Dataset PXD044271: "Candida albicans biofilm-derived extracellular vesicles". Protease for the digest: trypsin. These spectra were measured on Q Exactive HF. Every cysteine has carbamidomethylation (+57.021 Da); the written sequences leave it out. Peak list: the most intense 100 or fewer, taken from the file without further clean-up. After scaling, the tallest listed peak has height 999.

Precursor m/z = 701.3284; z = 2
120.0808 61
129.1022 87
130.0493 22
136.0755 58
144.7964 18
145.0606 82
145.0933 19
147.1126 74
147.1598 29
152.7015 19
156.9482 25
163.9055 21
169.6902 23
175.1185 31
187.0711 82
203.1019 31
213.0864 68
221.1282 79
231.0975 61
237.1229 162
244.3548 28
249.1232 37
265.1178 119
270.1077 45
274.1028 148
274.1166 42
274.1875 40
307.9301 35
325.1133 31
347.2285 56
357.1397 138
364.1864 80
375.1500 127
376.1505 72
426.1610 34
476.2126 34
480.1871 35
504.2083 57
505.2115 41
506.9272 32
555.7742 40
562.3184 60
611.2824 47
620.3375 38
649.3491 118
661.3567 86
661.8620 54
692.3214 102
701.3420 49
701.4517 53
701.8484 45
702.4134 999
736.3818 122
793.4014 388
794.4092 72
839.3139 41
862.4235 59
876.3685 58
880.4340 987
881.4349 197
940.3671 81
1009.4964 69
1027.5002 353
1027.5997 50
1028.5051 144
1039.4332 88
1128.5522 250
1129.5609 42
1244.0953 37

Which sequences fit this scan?
SGETFSGSSGSASIK (confident)

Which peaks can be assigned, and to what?
imm(F) 120.0808
y_1-H2O 129.1022
b_2 145.0606
y_1 147.1126
internal-GE 187.0711
internal-ET-CO 203.1019
internal-ET-H2O 213.0864
internal-TF-CO 221.1282
internal-ET 231.0975
internal-TF 249.1232
b_3 274.1028
y_3 347.2285
b_4-H2O 357.1397
b_4 375.1500
b_5-H2O 504.2083
y_12-H2O^2 555.7742
y_6 562.3184
y_7 649.3491
p-H2O^2 692.3214
y_8 736.3818
y_9 793.4014
y_9 iso1 794.4092
y_10-H2O 862.4235
y_10 880.4340
y_10 iso1 881.4349
y_11-H2O 1009.4964
y_11 1027.5002
y_11 iso1 1028.5051
y_12 1128.5522
y_12 iso1 1129.5609